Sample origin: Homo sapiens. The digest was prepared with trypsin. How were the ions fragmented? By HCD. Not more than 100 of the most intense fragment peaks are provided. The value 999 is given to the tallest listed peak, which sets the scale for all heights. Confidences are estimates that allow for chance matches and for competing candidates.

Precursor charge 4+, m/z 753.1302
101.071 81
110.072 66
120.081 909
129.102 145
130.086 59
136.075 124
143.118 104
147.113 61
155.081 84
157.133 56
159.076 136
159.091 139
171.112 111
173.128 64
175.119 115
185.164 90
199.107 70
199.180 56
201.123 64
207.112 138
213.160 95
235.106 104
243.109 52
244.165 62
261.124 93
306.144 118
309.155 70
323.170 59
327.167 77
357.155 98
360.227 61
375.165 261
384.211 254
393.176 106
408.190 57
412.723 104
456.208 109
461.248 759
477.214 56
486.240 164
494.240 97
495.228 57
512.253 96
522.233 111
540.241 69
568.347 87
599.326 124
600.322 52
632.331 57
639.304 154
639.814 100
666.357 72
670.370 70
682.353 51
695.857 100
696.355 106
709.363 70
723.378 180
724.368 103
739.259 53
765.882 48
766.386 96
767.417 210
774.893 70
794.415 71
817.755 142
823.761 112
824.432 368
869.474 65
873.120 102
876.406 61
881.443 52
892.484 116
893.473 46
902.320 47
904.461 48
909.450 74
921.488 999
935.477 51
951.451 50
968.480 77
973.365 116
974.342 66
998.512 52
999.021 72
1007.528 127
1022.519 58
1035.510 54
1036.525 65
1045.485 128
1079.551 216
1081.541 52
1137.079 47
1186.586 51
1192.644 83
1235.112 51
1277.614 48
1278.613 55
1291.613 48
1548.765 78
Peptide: TGFSFPTQEPRPQTQNLGTPGPALSHSR via the M+1 peak
Confidence: good
PTMs: none
Calculated monoisotopic mass: 3007.4900 Da
Explained intensity: 62%
Bond coverage: 16 of 27
Protein match: Vinexin (SORBS3, O60504)
Residues: 567-594
Organism: Homo sapiens
Residues whose order the peaks leave open: T1-G2, T7-E9, P10-N16, S25-S27
Fragment matches:
y1+: 175.119
y4+: 486.240
y5+: 599.326
y6+: 670.370
y7+: 767.417
y7++: 384.211
y8+: 824.432
y8++: 412.723
y9+: 921.488
y9++: 461.248
y10+: 1022.519
y11+: 1079.551
y12+: 1192.644
y19++: 1007.528
y22++: 1186.586
y23++: 1235.112
y23+++: 823.761
b2+: 159.076
b3+: 306.144
b4+: 393.176
b5+: 540.241
y6-NH3++: 327.167
y9-NH3+: 904.461
y14-NH3++: 709.363
y19-H2O++: 998.512
y19-NH3++: 999.021
b4-H2O+: 375.165
b5-H2O+: 522.233
b19-H2O++: 1035.510
a5+: 512.253
int(LG-CO): 143.118
int(PG): 155.081
int(LG): 171.112
int(LS-CO): 173.128
int(PT): 199.107
int(LS): 201.123
int(FS-CO): 207.112
int(FS): 235.106
int(QN): 243.109
int(PGPA): 323.170
int(PTQE): 456.208
int(PQTQNL): 682.353
imm(Q): 101.071
imm(H): 110.072
imm(F): 120.081